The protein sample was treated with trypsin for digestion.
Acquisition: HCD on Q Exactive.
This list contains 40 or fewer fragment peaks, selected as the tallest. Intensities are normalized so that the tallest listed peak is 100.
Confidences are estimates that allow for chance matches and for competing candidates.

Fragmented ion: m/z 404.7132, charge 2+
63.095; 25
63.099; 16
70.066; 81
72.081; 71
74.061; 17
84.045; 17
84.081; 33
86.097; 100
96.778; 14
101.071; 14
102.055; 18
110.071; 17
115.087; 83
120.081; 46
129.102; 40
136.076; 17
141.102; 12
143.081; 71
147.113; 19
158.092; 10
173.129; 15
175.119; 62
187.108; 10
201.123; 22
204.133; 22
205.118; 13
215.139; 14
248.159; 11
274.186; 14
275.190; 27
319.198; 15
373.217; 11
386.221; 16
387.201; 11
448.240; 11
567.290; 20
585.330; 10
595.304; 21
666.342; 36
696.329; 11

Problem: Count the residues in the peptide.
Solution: Length: 8 residues.

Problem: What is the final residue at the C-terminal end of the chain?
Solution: Lysine (K).

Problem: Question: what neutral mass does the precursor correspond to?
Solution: First m/z − 1.00728, then × 2: 807.412 Da.

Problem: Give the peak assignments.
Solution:
- 74.061: imm T
- 84.045: imm E-H2O
- 84.081: imm K-NH3
- 102.055: imm E
- 115.087: a2
- 120.081: imm F
- 129.102: y1-H2O
- 143.081: b2
- 147.113: y1
- 248.159: y2
- 319.198: y3
- 448.240: y4
- 595.304: y5
- 666.342: y6

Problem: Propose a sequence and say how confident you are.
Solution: AAAFEATK
Estimated confidence: confident